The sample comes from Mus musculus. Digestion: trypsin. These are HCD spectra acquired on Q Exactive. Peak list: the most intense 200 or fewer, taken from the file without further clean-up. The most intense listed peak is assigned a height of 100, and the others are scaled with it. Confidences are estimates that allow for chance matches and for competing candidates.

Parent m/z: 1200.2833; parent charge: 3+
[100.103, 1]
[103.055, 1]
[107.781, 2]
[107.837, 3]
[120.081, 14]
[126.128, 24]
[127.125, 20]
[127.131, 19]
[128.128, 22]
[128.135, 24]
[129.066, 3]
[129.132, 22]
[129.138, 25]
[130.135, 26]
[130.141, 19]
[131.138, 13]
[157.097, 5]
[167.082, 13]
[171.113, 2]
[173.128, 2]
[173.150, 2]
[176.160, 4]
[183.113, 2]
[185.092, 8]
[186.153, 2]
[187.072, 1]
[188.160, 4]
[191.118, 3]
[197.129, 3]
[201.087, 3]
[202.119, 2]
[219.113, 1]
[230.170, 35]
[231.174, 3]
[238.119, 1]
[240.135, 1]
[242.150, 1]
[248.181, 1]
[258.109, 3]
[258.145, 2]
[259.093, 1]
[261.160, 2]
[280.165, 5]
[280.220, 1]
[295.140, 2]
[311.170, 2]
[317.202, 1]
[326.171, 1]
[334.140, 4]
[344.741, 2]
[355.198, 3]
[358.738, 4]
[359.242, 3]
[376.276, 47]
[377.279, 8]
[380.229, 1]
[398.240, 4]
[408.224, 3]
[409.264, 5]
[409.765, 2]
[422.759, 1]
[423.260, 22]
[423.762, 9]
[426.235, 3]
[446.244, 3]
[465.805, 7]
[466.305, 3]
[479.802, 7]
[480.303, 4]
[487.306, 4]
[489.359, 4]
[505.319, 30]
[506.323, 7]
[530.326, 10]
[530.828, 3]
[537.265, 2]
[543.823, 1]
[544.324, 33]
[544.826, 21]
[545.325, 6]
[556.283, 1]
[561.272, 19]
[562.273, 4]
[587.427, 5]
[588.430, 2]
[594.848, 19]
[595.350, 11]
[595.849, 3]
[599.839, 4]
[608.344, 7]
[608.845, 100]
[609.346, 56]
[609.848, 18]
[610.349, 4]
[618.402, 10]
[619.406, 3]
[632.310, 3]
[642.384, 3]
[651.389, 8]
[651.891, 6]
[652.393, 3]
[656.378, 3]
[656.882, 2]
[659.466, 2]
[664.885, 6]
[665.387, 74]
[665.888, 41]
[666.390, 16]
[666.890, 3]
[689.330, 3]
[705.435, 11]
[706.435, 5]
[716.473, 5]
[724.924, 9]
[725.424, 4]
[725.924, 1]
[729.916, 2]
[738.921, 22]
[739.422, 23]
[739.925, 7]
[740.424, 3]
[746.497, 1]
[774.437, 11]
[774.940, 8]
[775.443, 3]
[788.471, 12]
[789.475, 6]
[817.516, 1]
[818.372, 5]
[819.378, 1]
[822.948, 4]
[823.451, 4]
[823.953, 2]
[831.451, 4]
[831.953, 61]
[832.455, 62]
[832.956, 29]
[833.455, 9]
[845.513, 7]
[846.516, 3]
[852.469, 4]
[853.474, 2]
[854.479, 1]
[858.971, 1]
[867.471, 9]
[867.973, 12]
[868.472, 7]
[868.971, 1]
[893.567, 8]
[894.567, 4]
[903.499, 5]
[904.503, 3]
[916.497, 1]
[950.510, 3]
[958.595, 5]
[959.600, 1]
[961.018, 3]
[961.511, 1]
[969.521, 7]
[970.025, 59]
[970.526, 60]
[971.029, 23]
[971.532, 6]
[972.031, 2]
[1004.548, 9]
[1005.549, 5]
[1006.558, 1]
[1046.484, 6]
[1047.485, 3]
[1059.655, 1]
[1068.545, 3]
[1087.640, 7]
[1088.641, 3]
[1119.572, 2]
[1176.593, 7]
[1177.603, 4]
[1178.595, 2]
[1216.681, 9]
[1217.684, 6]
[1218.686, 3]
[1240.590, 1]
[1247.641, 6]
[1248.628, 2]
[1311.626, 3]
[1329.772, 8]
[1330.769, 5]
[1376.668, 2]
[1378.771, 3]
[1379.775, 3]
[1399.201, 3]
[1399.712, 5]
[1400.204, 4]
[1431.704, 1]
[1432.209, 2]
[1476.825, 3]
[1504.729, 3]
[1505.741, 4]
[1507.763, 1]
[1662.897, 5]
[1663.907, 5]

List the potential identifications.
[+229.1629]-K[+229.1629]EELEELFADAPSLGAEAGDTDM[+15.9949]SIEK[+229.1629]
P(correct): 99%

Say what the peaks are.
- imm(F), 120.081
- reporter ion, 126.128
- reporter ion, 127.125
- reporter ion, 127.131
- reporter ion, 128.128
- reporter ion, 128.135
- int. GA, 129.066
- reporter ion, 129.132
- reporter ion, 129.138
- reporter ion, 130.135
- reporter ion, 130.141
- reporter ion, 131.138
- int. PS-CO, 157.097
- int. PS-H2O, 167.082
- int. LG, 171.113
- int. PS, 185.092
- int. AD, 187.072
- int. FA-CO, 191.118
- int. AE, 201.087
- int. FA, 219.113
- intact tag, 230.170
- intact tag M+1, 231.174
- int. SLG-H2O, 240.135
- int. LGA, 242.150
- int. ADA, 258.109
- int. SLG, 258.145
- int. EE, 259.093
- int. LF, 261.160
- int. FAD, 334.140
- int. PSLG, 355.198
- b2++, 358.738
- b2++ M+1, 359.242
- y1, 376.276
- y1 M+1, 377.279
- b3++, 423.260
- b3++ M+1, 423.762
- int. PSLGA, 426.235
- b4++, 479.802
- b4++ M+1, 480.303
- y2-H2O, 487.306
- y2, 505.319
- y2 M+1, 506.323
- b5++, 544.324
- b5++ M+1, 544.826
- b5++ M+2, 545.325
- b1, 587.427
- b1 M+1, 588.430
- b6-H2O++, 599.839
- b6++, 608.845
- b6++ M+1, 609.346
- b6++ M+2, 609.848
- b6++ M+3, 610.349
- y3, 618.402
- y3 M+1, 619.406
- b7-H2O++, 656.378
- b7-H2O++ M+1, 656.882
- b7++, 665.387
- b7++ M+1, 665.888
- b7++ M+2, 666.390
- b7++ M+3, 666.890
- y4, 705.435
- y4 M+1, 706.435
- b2, 716.473
- b8-H2O++, 729.916
- b8++, 738.921
- b8++ M+1, 739.422
- b8++ M+2, 739.925
- b8++ M+3, 740.424
- b9++, 774.437
- b9++ M+1, 774.940
- b9++ M+2, 775.443
- y5-CH4SO, 788.471
- y5-CH4SO M+1, 789.475
- a3, 817.516
- b10-H2O++, 822.948
- b10-H2O++ M+1, 823.451
- b10-H2O++ M+2, 823.953
- b10++, 831.953
- b10++ M+1, 832.455
- b10++ M+2, 832.956
- b10++ M+3, 833.455
- b3, 845.513
- b3 M+1, 846.516
- y5, 852.469
- y5 M+1, 853.474
- y5 M+2, 854.479
- b11++, 867.471
- b11++ M+1, 867.973
- b11++ M+2, 868.472
- b11++ M+3, 868.971
- y6-CH4SO, 903.499
- y6-CH4SO M+1, 904.503
- b13-H2O++, 950.510
- b4, 958.595
- b4 M+1, 959.600
- y7-CH4SO, 1004.548
- y7-CH4SO M+1, 1005.549
- y7-CH4SO M+2, 1006.558
- y7, 1068.545
- b5, 1087.640
- b5 M+1, 1088.641
- y8-CH4SO, 1119.572
- y9-CH4SO, 1176.593
- y9-CH4SO M+1, 1177.603
- b6, 1216.681
- b6 M+1, 1217.684
- b6 M+2, 1218.686
- y9, 1240.590
- y10, 1311.626
- b7, 1329.772
- b7 M+1, 1330.769
- y11-CH4SO, 1376.668
- b8, 1476.825
- y13-CH4SO, 1504.729
- y13-CH4SO M+1, 1505.741
- b10, 1662.897
- b10 M+1, 1663.907

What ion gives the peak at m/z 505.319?
The peak at m/z 505.319 belongs to y2, i.e. the last 2 residues (EK), charge 1+.